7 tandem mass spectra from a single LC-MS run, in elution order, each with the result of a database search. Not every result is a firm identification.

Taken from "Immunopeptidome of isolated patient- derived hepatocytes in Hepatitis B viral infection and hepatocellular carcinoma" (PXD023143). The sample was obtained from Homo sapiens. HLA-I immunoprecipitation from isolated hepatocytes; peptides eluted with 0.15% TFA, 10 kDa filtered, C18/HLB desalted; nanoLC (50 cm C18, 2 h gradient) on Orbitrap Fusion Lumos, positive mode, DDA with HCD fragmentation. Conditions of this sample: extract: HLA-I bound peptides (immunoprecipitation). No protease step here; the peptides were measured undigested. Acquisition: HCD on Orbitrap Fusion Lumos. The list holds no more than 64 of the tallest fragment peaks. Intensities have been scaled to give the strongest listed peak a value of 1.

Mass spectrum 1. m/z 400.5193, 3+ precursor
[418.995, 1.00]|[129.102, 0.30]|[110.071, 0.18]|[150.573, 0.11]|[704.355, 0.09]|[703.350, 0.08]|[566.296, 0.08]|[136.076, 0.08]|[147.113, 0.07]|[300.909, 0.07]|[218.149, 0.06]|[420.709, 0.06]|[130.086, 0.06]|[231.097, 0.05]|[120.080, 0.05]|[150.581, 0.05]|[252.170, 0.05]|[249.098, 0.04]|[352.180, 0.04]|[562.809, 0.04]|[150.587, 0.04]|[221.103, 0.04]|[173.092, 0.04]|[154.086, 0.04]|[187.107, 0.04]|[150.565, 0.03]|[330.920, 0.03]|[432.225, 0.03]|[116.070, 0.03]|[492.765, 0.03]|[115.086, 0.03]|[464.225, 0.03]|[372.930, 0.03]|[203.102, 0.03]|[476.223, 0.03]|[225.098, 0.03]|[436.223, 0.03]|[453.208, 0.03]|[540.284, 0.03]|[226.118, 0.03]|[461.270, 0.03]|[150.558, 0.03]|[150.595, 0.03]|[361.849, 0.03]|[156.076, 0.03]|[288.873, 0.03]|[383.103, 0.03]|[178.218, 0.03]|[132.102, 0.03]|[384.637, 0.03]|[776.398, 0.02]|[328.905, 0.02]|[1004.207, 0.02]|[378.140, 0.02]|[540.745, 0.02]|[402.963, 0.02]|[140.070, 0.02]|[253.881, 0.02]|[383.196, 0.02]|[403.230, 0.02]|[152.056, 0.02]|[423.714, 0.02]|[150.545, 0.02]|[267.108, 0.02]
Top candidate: TEEHHLRDY
Probability correct: 95%
Peak assignments:
110.071  imm H
136.076  imm Y
203.102  a(2)
231.097  b(2)
352.180  y(5)^2+
420.709  y(6)^2+
453.208  y(3)
476.223  y(7)-18^2+
540.745  y(8)-18^2+
566.296  y(4)
703.350  y(5)

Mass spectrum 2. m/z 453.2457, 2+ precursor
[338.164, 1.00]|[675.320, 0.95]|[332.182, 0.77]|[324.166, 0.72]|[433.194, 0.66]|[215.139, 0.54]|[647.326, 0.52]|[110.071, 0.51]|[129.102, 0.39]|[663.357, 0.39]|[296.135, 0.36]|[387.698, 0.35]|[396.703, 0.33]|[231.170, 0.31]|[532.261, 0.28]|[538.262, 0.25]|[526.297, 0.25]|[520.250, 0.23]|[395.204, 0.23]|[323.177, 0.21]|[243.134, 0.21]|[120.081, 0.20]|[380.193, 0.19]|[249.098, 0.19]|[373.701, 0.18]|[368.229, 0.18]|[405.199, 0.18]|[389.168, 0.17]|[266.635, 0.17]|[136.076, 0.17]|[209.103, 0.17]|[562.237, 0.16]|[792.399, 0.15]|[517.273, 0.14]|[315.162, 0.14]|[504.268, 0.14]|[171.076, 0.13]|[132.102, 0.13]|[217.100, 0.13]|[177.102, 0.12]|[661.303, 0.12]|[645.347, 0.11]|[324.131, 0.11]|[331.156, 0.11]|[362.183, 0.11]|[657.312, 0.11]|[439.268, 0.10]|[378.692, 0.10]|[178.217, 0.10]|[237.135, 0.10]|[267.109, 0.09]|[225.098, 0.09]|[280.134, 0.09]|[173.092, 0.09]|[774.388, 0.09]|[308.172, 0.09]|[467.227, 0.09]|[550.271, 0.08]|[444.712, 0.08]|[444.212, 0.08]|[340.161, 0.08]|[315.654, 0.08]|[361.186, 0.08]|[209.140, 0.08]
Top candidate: LEHSAHVL
Probability correct: 99%
Peak assignments:
110.071  imm H
132.102  y(1)
209.103  AH internal
209.140  HV-28 internal
215.139  a(2)
225.098  HS internal
231.170  y(2)
237.135  HV internal
243.134  b(2)
249.098  EH-18 internal
267.109  EH internal
296.135  HSA internal
308.172  AHV internal
323.177  y(6)-18^2+
332.182  y(6)^2+
338.164  b(6)^2+
362.183  b(3)-18
368.229  y(3)
378.692  b(7)-18^2+
380.193  b(3)
387.698  b(7)^2+
395.204  SAHV internal
396.703  y(7)^2+
433.194  HSAH internal
439.268  y(4)
467.227  b(4)
520.250  b(5)-18
526.297  y(5)
538.262  b(5)
645.347  y(6)-18
647.326  a(6)
657.312  b(6)-18
663.357  y(6)
675.320  b(6)
774.388  b(7)
792.399  y(7)

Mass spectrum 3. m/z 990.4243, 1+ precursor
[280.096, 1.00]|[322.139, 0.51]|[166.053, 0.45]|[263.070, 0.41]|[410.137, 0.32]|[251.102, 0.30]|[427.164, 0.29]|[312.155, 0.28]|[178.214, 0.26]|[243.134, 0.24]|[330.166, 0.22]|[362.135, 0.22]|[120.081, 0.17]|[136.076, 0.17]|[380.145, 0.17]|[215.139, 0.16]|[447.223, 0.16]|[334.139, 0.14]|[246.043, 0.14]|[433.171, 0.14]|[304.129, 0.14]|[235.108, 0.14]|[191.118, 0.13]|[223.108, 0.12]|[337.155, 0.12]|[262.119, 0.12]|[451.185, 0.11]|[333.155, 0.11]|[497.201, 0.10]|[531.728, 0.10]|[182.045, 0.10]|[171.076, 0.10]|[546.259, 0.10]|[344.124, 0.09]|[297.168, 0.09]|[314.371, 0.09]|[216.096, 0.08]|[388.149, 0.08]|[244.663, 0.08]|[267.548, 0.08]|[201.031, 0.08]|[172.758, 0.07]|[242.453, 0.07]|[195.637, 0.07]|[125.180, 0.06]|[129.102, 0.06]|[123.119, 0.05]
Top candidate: LESYAFNM(+15.99)
Probability correct: 90%
Peak assignments:
120.081  imm F
136.076  imm Y
166.053  y(1)
215.139  a(2)
216.096  y(2)-64
243.134  b(2)
280.096  y(2)
304.129  SYA-18 internal
322.139  SYA internal
330.166  b(3)
333.155  AFN internal
362.135  ESY-18 internal
380.145  ESY internal
427.164  y(3)
451.185  ESYA internal
546.259  b(5)-18

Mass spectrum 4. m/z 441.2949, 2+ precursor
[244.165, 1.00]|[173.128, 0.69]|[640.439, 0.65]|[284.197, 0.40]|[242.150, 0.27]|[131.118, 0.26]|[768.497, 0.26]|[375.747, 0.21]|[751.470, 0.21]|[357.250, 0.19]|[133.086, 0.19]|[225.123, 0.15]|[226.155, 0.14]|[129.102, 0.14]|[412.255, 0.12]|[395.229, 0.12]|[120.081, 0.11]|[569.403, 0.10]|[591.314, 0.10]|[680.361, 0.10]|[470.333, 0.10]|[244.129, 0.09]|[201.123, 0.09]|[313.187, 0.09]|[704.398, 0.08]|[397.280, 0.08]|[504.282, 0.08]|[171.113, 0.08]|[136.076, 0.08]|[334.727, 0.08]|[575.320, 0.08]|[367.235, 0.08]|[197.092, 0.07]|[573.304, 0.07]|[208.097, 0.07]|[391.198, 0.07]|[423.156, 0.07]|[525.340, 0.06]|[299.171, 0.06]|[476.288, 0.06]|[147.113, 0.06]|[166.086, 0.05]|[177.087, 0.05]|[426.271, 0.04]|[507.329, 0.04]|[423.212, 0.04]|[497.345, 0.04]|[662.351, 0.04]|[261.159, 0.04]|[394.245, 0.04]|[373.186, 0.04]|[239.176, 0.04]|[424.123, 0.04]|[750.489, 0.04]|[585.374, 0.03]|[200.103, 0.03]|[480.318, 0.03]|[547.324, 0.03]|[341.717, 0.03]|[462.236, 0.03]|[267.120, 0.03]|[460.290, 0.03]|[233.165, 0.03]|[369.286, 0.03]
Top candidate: IQAVLLPK
Probability correct: 99%
Peak assignments:
129.102  y(1)-18
147.113  y(1)
171.113  AV internal
200.103  QA internal
225.123  b(2)-17
226.155  y(2)-18
242.150  b(2)
244.165  y(2)
284.197  AVL internal
299.171  QAV internal
313.187  b(3)
357.250  y(3)
394.245  b(4)-18
395.229  b(4)-17
397.280  AVLL internal
412.255  b(4)
470.333  y(4)
497.345  a(5)
507.329  b(5)-18
525.340  b(5)
569.403  y(5)
640.439  y(6)
751.470  y(7)-17
768.497  y(7)

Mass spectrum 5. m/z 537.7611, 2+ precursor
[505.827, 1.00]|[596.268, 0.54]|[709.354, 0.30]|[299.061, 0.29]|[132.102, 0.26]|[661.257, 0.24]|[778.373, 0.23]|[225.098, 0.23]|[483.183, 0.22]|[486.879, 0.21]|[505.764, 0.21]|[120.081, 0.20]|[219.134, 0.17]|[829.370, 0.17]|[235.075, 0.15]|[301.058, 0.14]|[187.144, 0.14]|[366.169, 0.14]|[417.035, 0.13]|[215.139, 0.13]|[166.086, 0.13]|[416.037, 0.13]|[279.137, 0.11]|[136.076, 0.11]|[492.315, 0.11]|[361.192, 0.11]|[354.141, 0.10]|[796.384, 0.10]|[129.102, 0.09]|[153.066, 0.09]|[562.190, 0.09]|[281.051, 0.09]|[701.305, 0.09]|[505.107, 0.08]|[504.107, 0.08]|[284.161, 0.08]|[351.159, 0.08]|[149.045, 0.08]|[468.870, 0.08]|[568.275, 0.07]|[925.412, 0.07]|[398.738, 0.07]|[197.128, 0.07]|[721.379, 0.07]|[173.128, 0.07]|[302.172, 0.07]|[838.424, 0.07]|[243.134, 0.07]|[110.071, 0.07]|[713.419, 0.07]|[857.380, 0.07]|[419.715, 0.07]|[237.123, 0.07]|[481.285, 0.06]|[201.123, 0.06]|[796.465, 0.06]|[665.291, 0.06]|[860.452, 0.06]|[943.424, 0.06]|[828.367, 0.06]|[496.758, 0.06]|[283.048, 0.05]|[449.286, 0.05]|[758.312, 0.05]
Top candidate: SHEEILSM(+15.99)L
Probability correct: 65%
Other candidates: SHEEIISM(+15.99)L (30%)
Peak assignments for the leading candidate:
110.071  imm H
132.102  y(1)
215.139  y(2)-64
225.098  b(2)
279.137  y(2)
302.172  y(3)-64
354.141  b(3)
366.169  y(3)
483.183  b(4)
505.764  prec-64^2+
568.275  a(5)
596.268  b(5)
709.354  b(6)
721.379  y(6)
778.373  b(7)-18
796.384  b(7)
925.412  b(8)-18
943.424  b(8)

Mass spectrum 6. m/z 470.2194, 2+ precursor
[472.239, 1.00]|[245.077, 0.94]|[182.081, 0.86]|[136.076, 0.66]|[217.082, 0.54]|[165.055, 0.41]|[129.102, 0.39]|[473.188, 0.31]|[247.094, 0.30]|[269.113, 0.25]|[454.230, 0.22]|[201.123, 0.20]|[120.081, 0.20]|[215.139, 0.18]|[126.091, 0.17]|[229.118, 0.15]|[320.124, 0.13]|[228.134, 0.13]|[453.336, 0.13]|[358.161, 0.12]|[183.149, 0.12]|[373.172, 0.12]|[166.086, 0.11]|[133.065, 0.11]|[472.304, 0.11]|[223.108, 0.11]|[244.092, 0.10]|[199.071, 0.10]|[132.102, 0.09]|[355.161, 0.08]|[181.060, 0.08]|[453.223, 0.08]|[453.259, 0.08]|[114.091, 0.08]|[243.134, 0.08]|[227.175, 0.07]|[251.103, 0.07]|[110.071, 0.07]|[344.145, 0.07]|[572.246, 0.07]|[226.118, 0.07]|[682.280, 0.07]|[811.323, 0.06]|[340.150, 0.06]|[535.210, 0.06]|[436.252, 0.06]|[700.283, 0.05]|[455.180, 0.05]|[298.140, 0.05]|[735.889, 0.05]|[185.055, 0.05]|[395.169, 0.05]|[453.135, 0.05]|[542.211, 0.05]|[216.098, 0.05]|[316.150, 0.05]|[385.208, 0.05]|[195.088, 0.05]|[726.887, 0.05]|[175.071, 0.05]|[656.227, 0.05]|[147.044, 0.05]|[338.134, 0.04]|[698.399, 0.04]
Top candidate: EDEVVVSY
Probability correct: 90%
Peak assignments:
136.076  imm Y
182.081  y(1)
217.082  a(2)
245.077  b(2)
251.103  y(2)-18
269.113  y(2)
344.145  DEV internal
455.180  b(4)-18
473.188  b(4)

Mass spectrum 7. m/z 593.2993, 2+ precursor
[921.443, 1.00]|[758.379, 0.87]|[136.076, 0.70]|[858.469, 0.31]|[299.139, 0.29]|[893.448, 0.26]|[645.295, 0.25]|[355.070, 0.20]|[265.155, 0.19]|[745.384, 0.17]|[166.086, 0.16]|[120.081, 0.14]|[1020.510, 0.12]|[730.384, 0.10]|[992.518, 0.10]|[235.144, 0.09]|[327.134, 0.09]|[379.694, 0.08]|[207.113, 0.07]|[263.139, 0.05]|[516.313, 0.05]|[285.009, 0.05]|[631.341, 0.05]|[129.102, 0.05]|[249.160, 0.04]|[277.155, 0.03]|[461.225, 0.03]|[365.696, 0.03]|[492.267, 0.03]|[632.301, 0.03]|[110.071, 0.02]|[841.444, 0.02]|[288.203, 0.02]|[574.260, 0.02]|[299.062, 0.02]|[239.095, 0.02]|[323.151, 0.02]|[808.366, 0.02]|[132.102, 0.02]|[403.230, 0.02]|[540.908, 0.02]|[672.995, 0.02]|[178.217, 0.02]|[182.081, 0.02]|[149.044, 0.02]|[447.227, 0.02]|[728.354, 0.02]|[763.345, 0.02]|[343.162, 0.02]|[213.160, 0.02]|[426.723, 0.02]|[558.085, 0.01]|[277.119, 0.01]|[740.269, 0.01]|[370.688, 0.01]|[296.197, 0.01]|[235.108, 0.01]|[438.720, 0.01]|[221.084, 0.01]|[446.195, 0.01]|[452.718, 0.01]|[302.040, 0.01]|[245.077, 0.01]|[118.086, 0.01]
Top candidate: SRDSGAALYVF
Probability correct: 99%
Peak assignments:
120.081  imm F
136.076  imm Y
166.086  y(1)
235.144  YV-28 internal
249.160  LY-28 internal
263.139  YV internal
265.155  y(2)
277.155  LY internal
323.151  b(7)^2+
370.688  b(8)-18^2+
379.694  b(8)^2+
446.195  b(4)
461.225  b(9)^2+
574.260  b(6)
645.295  b(7)
730.384  a(8)
758.379  b(8)
893.448  a(9)
921.443  b(9)
992.518  a(10)
1020.510  b(10)
Another precursor seems to contribute: YYLNDLDRI (2+), giving y(1) 132.102, y(2) 288.203, b(2) 327.134, y(3) 403.230, y(4) 516.313, y(5) 631.341, y(6) 745.384, y(7) 858.469